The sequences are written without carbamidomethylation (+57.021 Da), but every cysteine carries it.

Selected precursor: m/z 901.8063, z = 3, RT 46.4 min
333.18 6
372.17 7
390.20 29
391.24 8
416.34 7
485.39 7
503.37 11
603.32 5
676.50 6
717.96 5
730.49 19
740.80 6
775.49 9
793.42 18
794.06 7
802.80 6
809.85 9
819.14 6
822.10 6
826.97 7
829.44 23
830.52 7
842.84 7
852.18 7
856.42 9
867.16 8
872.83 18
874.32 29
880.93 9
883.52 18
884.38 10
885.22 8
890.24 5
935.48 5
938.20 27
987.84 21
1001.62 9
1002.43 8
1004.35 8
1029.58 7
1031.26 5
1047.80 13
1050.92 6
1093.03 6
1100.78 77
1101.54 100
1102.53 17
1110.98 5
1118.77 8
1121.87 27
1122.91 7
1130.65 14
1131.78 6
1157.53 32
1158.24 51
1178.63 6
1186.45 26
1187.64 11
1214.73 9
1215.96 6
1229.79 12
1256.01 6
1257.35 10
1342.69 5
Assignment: AGMAITDIDLVEINEAFAVQVLGSAR
Assignment confidence: 99%
Elemental formula: C118H195N31O39S
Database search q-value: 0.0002
Order not fixed by the main ion series: A1-I5, T6-L10, E12-I13, N14-E15, F17-A18, Q20-V21, S24-R26
Fragment ions: y3 (333.18); y4-H2O (372.17); y4 (390.20); y4 isotope (391.24); a5 (416.34); y5-H2O (485.39); y5 (503.37); y7 (730.49); b15^2+ or y15-H2O^2+ (793.42); y15^2+ (802.80); y16^2+ (852.18); y9-NH3 (883.52); y9-NH3 isotope (884.38); b18^2+ (938.20); b19^2+ (987.84); b10 (1001.62); y10-H2O (1029.58); y10 (1047.80); b11 (1100.78); b21^2+ (1101.54); y11 (1118.77); y21-H2O^2+ (1121.87); y21^2+ (1130.65); b22^2+ (1157.53); b23^2+ (1186.45); b13 (1342.69)

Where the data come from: The sample was prepared from Mycobacterium tuberculosis variant bovis BCG. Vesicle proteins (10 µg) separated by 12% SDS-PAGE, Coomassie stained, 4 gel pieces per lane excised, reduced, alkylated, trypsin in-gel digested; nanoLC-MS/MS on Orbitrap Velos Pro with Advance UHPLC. Sample conditions: strain: BCG; material: membrane vesicles; extract: SDS-PAGE in-gel tryptic digest. The digest was prepared with trypsin. Instrument = LTQ Orbitrap Velos Pro. Low-resolution MS/MS; allow 0.5 m/z on fragment masses.